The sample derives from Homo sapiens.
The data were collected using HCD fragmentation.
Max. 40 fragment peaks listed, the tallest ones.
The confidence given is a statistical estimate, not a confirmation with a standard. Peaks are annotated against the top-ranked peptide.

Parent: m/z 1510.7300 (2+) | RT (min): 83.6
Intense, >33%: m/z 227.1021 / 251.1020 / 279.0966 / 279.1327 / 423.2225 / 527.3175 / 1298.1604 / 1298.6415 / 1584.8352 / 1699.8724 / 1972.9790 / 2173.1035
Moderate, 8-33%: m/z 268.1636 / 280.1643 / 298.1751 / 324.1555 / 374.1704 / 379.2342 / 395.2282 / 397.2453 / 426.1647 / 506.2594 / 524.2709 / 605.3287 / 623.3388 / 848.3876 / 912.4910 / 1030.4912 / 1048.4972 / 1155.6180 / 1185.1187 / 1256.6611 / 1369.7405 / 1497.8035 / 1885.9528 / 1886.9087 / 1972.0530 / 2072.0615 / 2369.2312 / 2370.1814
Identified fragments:
* 527.3175 = y5
* 912.4910 = y8 +HTF
* 1155.6180 = y11 +SGV
* 1256.6611 = y12 +T
* 1369.7405 = y13 +L
* 1497.8035 = y15 +GA
* 1584.8352 = y16 +S
* 1699.8724 = y17 +N[+0.9840]
* 1885.9528 = y18 +W
* 1972.9790 = y19 +S
* 2072.0615 = y20 +V
* 2173.1035 = y21 +T
* 2369.2312 = y23 +PV
* 1185.1187 = y23++
* 1298.1604 = y25++ +PE
* 279.0966 = b2 +DY
* 426.1647 = b3 +F
* 848.3876 = b7
* 1048.4972 = b9 +TV
* 1030.4912 = b9-H2O
* 251.1020 = a2
* 227.1021 = internal-PE
* 268.1636 = internal-PAV
* 280.1643 = internal-PVT-H2O
* 298.1751 = internal-PVT
* 324.1555 = internal-PEP
* 374.1704 = internal-FPE
* 397.2453 = internal-PVTV
* 423.2225 = internal-PEPV
* 524.2709 = internal-PEPVT
* 623.3388 = internal-PEPVTV
Proposed peptide: DYFPEPVTVSWN[+0.9840]SGALTSGVHTFPAVLQ, probability 0.99
Mods: deamidation on N12 | Formula: C140H202N32O43 | Calculated mass: 3019.4604 Da | Cleavages seen: 15 of 27 | Neutral mass: 3019.445 Da